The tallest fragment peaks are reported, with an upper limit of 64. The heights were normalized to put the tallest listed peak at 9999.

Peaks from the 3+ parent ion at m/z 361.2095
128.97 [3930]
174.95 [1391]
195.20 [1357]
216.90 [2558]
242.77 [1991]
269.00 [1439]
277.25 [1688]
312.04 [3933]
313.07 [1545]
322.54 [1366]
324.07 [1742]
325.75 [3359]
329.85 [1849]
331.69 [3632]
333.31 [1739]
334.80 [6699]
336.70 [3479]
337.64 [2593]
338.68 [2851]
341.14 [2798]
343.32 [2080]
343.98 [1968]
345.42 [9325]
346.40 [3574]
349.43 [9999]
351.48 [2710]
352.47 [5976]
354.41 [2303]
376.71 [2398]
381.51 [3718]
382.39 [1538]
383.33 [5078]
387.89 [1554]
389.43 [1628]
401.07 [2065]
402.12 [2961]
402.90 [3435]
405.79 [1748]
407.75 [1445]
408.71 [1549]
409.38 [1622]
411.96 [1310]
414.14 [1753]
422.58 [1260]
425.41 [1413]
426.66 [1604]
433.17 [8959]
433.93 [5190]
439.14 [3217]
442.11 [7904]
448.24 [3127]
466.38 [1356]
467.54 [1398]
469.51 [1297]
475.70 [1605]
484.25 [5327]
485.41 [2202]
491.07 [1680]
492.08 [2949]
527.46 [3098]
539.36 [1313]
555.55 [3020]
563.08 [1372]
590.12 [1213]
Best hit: AKDVLATAHR
Estimated confidence: very high
Other possibilities: none close
Formula: C46H80N16O14; Theoretical neutral mass: 1080.6040 Da; Mass error: +2.5 ppm; Intensity explained: 20%; Backbone bonds with an ion: 6 of 9; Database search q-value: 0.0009; Residues the ladder does not order: A1-K2, D3-V4, H9-R10
Fragment assignments:
128.97 [3930] none
174.95 [1391] none
195.20 [1357] none
216.90 [2558] none
242.77 [1991] none
269.00 [1439] none
277.25 [1688] none
312.04 [3933] y2
313.07 [1545] none
322.54 [1366] none
324.07 [1742] none
325.75 [3359] none
329.85 [1849] none
331.69 [3632] none
333.31 [1739] none
334.80 [6699] y6^2
336.70 [3479] none
337.64 [2593] none
338.68 [2851] none
341.14 [2798] none
343.32 [2080] none
343.98 [1968] none
345.42 [9325] none
346.40 [3574] none
349.43 [9999] none
351.48 [2710] none
352.47 [5976] none
354.41 [2303] none
376.71 [2398] none
381.51 [3718] none
382.39 [1538] none
383.33 [5078] y3
387.89 [1554] none
389.43 [1628] none
401.07 [2065] none
402.12 [2961] none
402.90 [3435] none
405.79 [1748] none
407.75 [1445] none
408.71 [1549] none
409.38 [1622] none
411.96 [1310] none
414.14 [1753] none
422.58 [1260] none
425.41 [1413] none
426.66 [1604] none
433.17 [8959] none
433.93 [5190] none
439.14 [3217] none
442.11 [7904] y8^2
448.24 [3127] none
466.38 [1356] none
467.54 [1398] none
469.51 [1297] none
475.70 [1605] none
484.25 [5327] y4
485.41 [2202] y4 13C
491.07 [1680] none
492.08 [2949] none
527.46 [3098] b5
539.36 [1313] none
555.55 [3020] y5
563.08 [1372] none
590.12 [1213] none

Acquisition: Experimental condition: organism: Thraustochytrium sp; strain: ATCC 26185; material: cells; treatment: NaCl 0 g/L. Protease used: trypsin. Precursor fragmentation: CID. MS2 resolution: low (0.5 m/z tolerance).